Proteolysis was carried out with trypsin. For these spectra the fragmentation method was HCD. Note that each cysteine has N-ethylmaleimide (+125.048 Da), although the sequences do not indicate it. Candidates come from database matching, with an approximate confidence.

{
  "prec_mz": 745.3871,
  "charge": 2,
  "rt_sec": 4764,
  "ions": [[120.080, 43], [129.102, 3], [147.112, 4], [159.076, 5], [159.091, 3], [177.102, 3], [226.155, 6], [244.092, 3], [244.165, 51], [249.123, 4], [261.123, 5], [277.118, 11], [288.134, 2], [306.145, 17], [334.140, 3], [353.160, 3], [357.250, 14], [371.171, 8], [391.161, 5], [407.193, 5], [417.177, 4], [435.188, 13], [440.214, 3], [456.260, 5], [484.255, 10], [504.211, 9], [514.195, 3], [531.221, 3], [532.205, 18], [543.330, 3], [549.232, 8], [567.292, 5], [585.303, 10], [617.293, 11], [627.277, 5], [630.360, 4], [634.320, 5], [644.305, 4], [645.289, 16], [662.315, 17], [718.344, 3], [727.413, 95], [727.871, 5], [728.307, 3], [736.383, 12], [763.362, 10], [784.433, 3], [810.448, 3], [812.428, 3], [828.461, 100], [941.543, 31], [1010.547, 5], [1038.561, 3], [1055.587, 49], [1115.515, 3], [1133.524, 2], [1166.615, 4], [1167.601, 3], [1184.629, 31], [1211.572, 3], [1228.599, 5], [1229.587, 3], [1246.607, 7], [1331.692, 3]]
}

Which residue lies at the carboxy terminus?
K, lysine.

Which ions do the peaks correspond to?
y1 +K	147.112
y2 +P	244.165
y3 +L	357.250
y4 +W	543.330
y5 +S	630.360
y6 +P	727.413
y7 +T	828.461
y8 +L	941.543
y9 +N	1055.587
y10 +E	1184.629
y11 +F	1331.692
b2 +TG	159.076
b3 +F	306.145
b4 +E	435.188
b5 +N	549.232
b6 +L	662.315
b7 +T	763.362
b10 +PSW	1133.524
b11 +L	1246.607
y1-H2O	129.102
y2-H2O	226.155
y7-H2O	810.448
y9-NH3	1038.561
y10-H2O	1166.615
y10-NH3	1167.601
b3-H2O	288.134
b4-H2O	417.177
b5-H2O	531.221
b5-NH3	532.205
b6-H2O	644.305
b6-NH3	645.289
b10-H2O	1115.515
b11-H2O	1228.599
b11-NH3	1229.587
a4	407.193
a6	634.320
parent-H2O 2+	736.383
internal-EN	244.092
internal-FE-CO	249.123
internal-FE	277.118
internal-GFE	334.140
internal-PSW-H2O	353.160
internal-PSW	371.171
internal-FEN	391.161
internal-PSWL	484.255
imm F	120.080
imm W	159.091

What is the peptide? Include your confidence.
TGFENLTPSWLPK
Match probability: 99%
Other possibilities: none found

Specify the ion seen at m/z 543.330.
At m/z 543.330 the ion is y4, which denotes the last 4 residues (WLPK), charge 1+.